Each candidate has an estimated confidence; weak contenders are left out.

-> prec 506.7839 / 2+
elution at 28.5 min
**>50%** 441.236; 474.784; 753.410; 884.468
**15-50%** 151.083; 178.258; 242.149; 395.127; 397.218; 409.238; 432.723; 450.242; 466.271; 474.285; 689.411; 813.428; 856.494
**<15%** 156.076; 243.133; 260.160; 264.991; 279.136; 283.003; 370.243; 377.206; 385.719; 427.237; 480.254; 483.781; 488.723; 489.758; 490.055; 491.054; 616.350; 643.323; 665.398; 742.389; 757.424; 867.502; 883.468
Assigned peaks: 260.160 (y2+) | 397.218 (y3+) | 643.323 (y5+) | 742.389 (y6+) | 813.428 (y7+) | 884.468 (y8+) | 370.243 (b4+) | 616.350 (b6+) | 753.410 (b7+) | 377.206 (b7++) | 441.236 (b8++) | 242.149 (y2-H2O+) | 243.133 (y2-NH3+) | 689.411 (b7-CH4SO+) | 432.723 (b8-NH3++) | 474.784 (prec-CH4SO++)
Candidate: KAAVM(ox)VHQL [0.99]
Formula: C44H77N13O12S | Intensity explained: 57% | Source protein: Catenin beta-1 (CTNNB1, P35222) | Organism: Homo sapiens | Stretches of unproven order: M5-V6

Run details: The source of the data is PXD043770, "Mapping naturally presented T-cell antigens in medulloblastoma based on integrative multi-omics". Organism of origin: Homo sapiens. Recorded for this sample: material: brain tumor tissue; clinical group: medulloblastoma; extract: HLA class I immunoprecipitation (W6/32). No protease was added before measurement. Instrument: Orbitrap Fusion Lumos, CID.